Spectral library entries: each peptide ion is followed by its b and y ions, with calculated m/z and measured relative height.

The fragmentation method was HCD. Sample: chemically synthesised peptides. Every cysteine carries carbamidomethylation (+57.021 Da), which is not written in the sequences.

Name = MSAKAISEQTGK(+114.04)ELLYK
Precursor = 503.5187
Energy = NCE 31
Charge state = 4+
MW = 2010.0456
m/z|intensità|assegnazione
147.113|0.68|y1+
219.080|0.18|b2+
310.176|1.00|y2+
409.707|0.03|b8++
418.212|0.13|b4+
423.260|0.47|y3+
454.266|0.18|y6++
473.737|0.04|b9++
482.777|0.11|y7++
489.249|0.17|b5+
533.301|0.23|y8++
536.344|0.27|y4+
574.653|0.09|y14+++
597.330|0.08|y9++
598.332|0.13|y15+++
602.333|0.22|b6+
627.342|0.59|y16+++
665.387|0.46|y5+
689.365|0.13|b7+
705.367|0.29|y11++
761.909|0.10|y12++
797.428|0.21|y13++
818.408|0.12|b8+
861.475|0.12|y14++
907.525|0.19|y6+
946.466|0.05|b9+
964.546|0.38|y7+
1065.594|0.27|y8+

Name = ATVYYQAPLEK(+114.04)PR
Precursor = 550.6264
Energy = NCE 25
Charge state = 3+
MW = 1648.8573
m/z|intensità|assegnazione
173.092|0.23|b2+
175.119|0.01|y1+
272.172|0.11|y2+
427.248|0.39|y6++
435.224|0.05|b4+
462.767|0.09|y7++
514.310|0.08|y3+
526.796|0.08|y8++
598.287|0.03|b5+
608.328|0.28|y9++
643.352|0.16|y4+
689.854|0.32|b11++
726.346|0.04|b6+
739.394|0.19|y11++
756.436|0.10|y5+
789.917|0.02|y12++
797.383|0.04|b7+
853.489|1.00|y6+
924.526|0.35|y7+
1052.585|0.10|y8+
1215.648|0.04|y9+

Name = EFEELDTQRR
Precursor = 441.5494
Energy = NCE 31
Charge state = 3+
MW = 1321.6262
m/z|intensità|assegnazione
175.119|0.17|y1+
230.143|0.01|y3++
277.118|0.05|b2+
280.667|0.86|y4++
338.180|0.32|y5++
394.722|0.66|y6++
459.244|0.76|y7++
523.765|1.00|y8++
560.326|0.01|y4+
597.299|0.09|y9++
675.353|0.01|y5+

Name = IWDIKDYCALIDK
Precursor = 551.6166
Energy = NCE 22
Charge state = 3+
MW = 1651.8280
m/z|intensità|assegnazione
147.113|0.03|y1+
262.140|0.02|y2+
300.171|0.18|b2+
375.224|0.02|y3+
415.198|0.04|b3+
488.308|0.02|y4+
547.752|0.01|b8++
559.345|0.03|y5+
563.284|0.05|y9++
583.271|0.01|b9++
619.826|0.13|y10++
677.340|1.00|y11++
719.376|0.02|y6+
770.379|0.59|y12++
997.466|0.02|y8+

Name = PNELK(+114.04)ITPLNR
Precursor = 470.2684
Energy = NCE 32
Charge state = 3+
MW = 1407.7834
m/z|intensità|assegnazione
175.119|0.06|y1+
212.103|0.10|b2+
250.153|0.14|y4++
289.162|0.04|y2+
300.677|0.03|y5++
341.146|0.18|b3+
348.687|0.04|b5++
402.246|0.10|y3+
454.230|0.18|b4+
455.753|0.04|b7++
499.299|1.00|y4+
600.346|0.22|y5+
696.367|0.11|b5+
713.430|0.08|y6+
809.452|0.02|b6+

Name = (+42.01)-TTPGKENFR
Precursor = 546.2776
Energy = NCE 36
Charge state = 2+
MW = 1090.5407
m/z|intensità|assegnazione
175.119|0.06|y1+
322.187|0.03|y2+
347.188|0.05|y5++
375.698|0.09|y6++
424.225|1.00|y7++
436.230|0.10|y3+
474.749|0.12|y8++
565.273|0.16|y4+
693.368|0.07|y5+
750.389|0.28|y6+
847.442|0.44|y7+
948.490|0.02|y8+

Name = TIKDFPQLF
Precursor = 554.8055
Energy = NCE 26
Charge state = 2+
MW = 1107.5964
m/z|intensità|assegnazione
166.086|0.60|y1+
215.139|0.16|b2+
279.170|0.39|y2+
351.695|0.06|b6++
415.724|0.54|b7++
458.261|0.15|b4+
472.266|0.27|b8++
504.282|0.24|y4+
605.329|0.25|b5+
651.350|0.01|y5+
702.382|0.07|b6+
830.441|1.00|b7+
894.472|0.36|y7+
943.525|0.21|b8+

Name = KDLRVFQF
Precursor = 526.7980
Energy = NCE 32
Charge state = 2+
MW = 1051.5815
m/z|intensità|assegnazione
166.086|0.38|y1+
244.129|0.07|b2+
257.161|0.01|b4++
294.145|0.09|y2+
357.213|0.02|b3+
380.229|0.16|b6++
441.213|0.03|y3+
444.259|0.27|b7++
513.314|0.10|b4+
612.383|0.11|b5+
696.383|0.09|y5+
759.451|0.39|b6+
809.467|0.41|y6+
887.510|0.21|b7+
924.494|1.00|y7+

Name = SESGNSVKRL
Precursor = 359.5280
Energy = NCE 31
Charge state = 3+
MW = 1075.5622
m/z|intensità|assegnazione
132.102|0.02|y1+
217.082|0.26|b2+
258.187|0.04|y4++
288.203|0.29|y2+
301.703|0.23|y5++
358.724|0.17|y6++
387.235|0.31|y7++
416.298|0.71|y3+
430.751|0.48|y8++
515.366|0.48|y4+
602.398|1.00|y5+
716.441|0.30|y6+
773.463|0.18|y7+
860.495|0.06|y8+

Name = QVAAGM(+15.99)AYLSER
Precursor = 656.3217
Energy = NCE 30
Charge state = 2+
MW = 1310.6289
m/z|intensità|assegnazione
175.119|0.22|y1+
228.134|0.42|b2+
299.171|0.24|b3+
304.162|0.08|y2+
391.194|0.42|y3+
471.721|0.02|y8++
504.278|0.38|y4+
507.240|0.08|y9++
542.758|0.08|y10++
667.341|0.48|y5+
738.378|0.66|y6+
885.413|0.14|y7+
942.435|0.82|y8+
1013.472|0.48|y9+
1084.509|1.00|y10+
1183.578|0.02|y11+

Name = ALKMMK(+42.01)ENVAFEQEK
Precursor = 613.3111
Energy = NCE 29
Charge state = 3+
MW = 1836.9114
m/z|intensità|assegnazione
147.113|0.08|y1+
185.128|0.12|b2+
276.155|0.07|y2+
313.223|0.02|b3+
340.666|0.07|y5++
373.209|0.04|b6++
376.185|0.01|y6++
404.214|0.10|y3+
437.730|0.05|b7++
444.264|0.06|b4+
494.751|0.09|b8++
533.257|0.20|y4+
544.286|0.20|b9++
575.304|0.12|b5+
680.325|0.67|y5+
745.410|0.13|b6+
751.362|1.00|y6+
827.402|0.11|y13++
850.430|0.14|y7+
874.453|0.12|b7+
964.473|0.09|y8+
988.495|0.24|b8+